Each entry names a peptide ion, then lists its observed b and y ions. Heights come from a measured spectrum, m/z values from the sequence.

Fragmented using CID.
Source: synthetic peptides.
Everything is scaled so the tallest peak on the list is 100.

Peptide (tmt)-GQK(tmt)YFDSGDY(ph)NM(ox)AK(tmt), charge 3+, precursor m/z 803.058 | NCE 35
```text
376.276 = 10 (y1)
386.758 = 4 (b3++)
415.250 = 1 (b2)
447.313 = 5 (y2)
468.289 = 4 (b4++)
476.214 = 1 (y5++)
541.824 = 5 (b5++)
594.348 = 2 (y3)
599.337 = 100 (b6++)
642.853 = 6 (b7++)
671.364 = 2 (b8++)
708.391 = 10 (y4)
728.877 = 19 (b9++)
772.508 = 4 (b3)
850.392 = 4 (b10++)
907.414 = 6 (b11++)
935.571 = 1 (b4)
951.421 = 6 (y5)
980.931 = 2 (b12++)
996.963 = 2 (y12++)
1016.450 = 6 (b13++)
1060.992 = 2 (y13++)
1066.448 = 2 (y6)
1082.640 = 1 (b5)
1123.469 = 3 (y7)
1197.667 = 2 (b6)
1210.501 = 16 (y8)
```

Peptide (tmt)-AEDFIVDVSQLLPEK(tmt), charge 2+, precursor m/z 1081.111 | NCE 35
```text
376.276 = 18 (y1)
430.250 = 5 (b2)
505.318 = 3 (y2)
545.277 = 34 (b3)
602.371 = 100 (y3)
692.345 = 16 (b4)
715.455 = 27 (y4)
805.429 = 26 (b5)
828.539 = 10 (y5)
904.498 = 21 (b6)
956.598 = 6 (y6)
1019.525 = 56 (b7)
1043.630 = 22 (y7)
1118.593 = 26 (b8)
1142.698 = 30 (y8)
1205.625 = 9 (b9)
1257.725 = 20 (y9)
1333.684 = 12 (b10)
1356.794 = 17 (y10)
1446.768 = 36 (b11)
1469.878 = 6 (y11)
1559.852 = 66 (b12)
1616.946 = 20 (y12)
1731.973 = 4 (y13)
1785.947 = 5 (b14)
```

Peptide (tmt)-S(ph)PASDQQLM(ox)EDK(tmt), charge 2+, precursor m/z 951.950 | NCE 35
```text
376.276 = 65 (y1)
397.169 = 74 (b1)
491.303 = 15 (y2)
565.258 = 25 (b3)
620.345 = 15 (y3)
652.290 = 3 (b4)
669.824 = 26 (y9++)
705.343 = 1 (y10++)
753.869 = 7 (y11++)
767.317 = 98 (b5)
880.465 = 45 (y5)
895.376 = 21 (b6)
1008.523 = 8 (y6)
1023.435 = 10 (b7)
1136.582 = 84 (y7)
1251.609 = 17 (y8)
1283.554 = 6 (b9)
1338.641 = 19 (y9)
1409.678 = 2 (y10)
1412.597 = 8 (b10)
1506.731 = 100 (y11)
1527.624 = 34 (b11)
```

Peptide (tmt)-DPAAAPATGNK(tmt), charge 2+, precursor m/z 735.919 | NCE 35
```text
345.197 = 60 (b1)
376.276 = 13 (y1)
408.742 = 4 (y6++)
442.250 = 2 (b2)
444.261 = 4 (y7++)
479.780 = 1 (y8++)
490.319 = 7 (y2)
513.287 = 9 (b3)
515.298 = 5 (y9++)
547.340 = 19 (y3)
563.825 = 9 (y10++)
584.324 = 42 (b4)
648.388 = 5 (y4)
655.361 = 62 (b5)
719.425 = 14 (y5)
752.414 = 1 (b6)
816.478 = 100 (y6)
823.451 = 6 (b7)
887.515 = 26 (y7)
924.499 = 5 (b8)
958.552 = 12 (y8)
981.520 = 5 (b9)
1095.563 = 8 (b10)
1126.642 = 97 (y10)
```

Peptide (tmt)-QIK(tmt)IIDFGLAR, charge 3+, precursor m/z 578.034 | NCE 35
```text
175.119 = 2 (y1)
358.229 = 4 (b1)
414.789 = 10 (b3++)
471.313 = 15 (b2)
527.873 = 4 (b5++)
563.330 = 42 (y5)
585.387 = 100 (b6++)
631.395 = 3 (y9++)
658.921 = 2 (b7++)
678.357 = 5 (y6)
687.937 = 22 (y10++)
743.974 = 8 (b9++)
779.492 = 8 (b10++)
791.441 = 3 (y7)
904.525 = 2 (y8)
```

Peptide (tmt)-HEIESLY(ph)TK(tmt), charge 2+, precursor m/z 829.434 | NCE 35
```text
367.229 = 36 (b1)
376.276 = 20 (y1)
469.761 = 1 (b6++)
477.323 = 25 (y2)
496.272 = 65 (b2)
581.802 = 7 (y7++)
591.276 = 1 (b7++)
609.356 = 51 (b3)
641.800 = 2 (b8++)
720.353 = 36 (y3)
738.398 = 92 (b4)
833.437 = 2 (y4)
920.469 = 100 (y5)
938.514 = 20 (b6)
1049.512 = 12 (y6)
1162.596 = 50 (y7)
1181.544 = 17 (b7)
1282.592 = 9 (b8)
1291.638 = 8 (y8)
```

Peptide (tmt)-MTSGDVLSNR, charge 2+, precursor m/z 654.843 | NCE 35
```text
289.162 = 1 (y2)
361.211 = 11 (b1)
376.194 = 3 (y3)
462.258 = 6 (b2)
489.278 = 4 (y4)
549.290 = 5 (b3)
588.346 = 100 (y5)
606.312 = 4 (b4)
703.373 = 3 (y6)
721.339 = 100 (b5)
760.395 = 5 (y7)
820.407 = 19 (b6)
847.427 = 8 (y8)
933.491 = 17 (b7)
948.474 = 22 (y9)
1020.523 = 6 (b8)
1134.566 = 8 (b9)
```

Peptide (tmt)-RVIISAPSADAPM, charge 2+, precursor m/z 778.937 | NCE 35
```text
247.111 = 6 (y2)
318.148 = 1 (y3)
527.335 = 2 (b8++)
562.853 = 2 (b9++)
598.424 = 2 (b3)
620.367 = 100 (b10++)
655.885 = 35 (b11++)
688.297 = 6 (y7)
704.411 = 5 (b12++)
711.508 = 5 (b4)
759.334 = 1 (y8)
798.540 = 2 (b5)
869.577 = 11 (b6)
1053.662 = 1 (b8)
1124.699 = 2 (b9)
1239.726 = 7 (b10)
1310.763 = 18 (b11)
```

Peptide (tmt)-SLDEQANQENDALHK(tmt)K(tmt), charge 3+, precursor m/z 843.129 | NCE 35
```text
317.202 = 7 (b1)
367.270 = 5 (y2++)
376.276 = 21 (y1)
430.286 = 6 (b2)
435.800 = 21 (y3++)
492.342 = 8 (y4++)
527.860 = 100 (y5++)
545.313 = 52 (b3)
585.374 = 9 (y6++)
642.395 = 21 (y7++)
674.356 = 16 (b4)
706.917 = 12 (y8++)
733.534 = 27 (y2)
770.946 = 8 (y9++)
802.414 = 24 (b5)
827.967 = 17 (y10++)
863.486 = 7 (y11++)
870.593 = 28 (y3)
873.452 = 14 (b6)
897.926 = 11 (b14++)
927.515 = 13 (y12++)
983.677 = 29 (y4)
987.494 = 14 (b7)
992.037 = 67 (y13++)
1049.550 = 15 (y14++)
1054.714 = 15 (y5)
1076.555 = 22 (b15++)
1106.092 = 11 (y15++)
1115.553 = 9 (b8)
1169.741 = 9 (y6)
1244.596 = 12 (b9)
1283.784 = 5 (y7)
1358.639 = 4 (b10)
1412.826 = 3 (y8)
1473.666 = 37 (b11)
1544.703 = 4 (b12)
1657.787 = 7 (b13)
1794.846 = 3 (b14)
```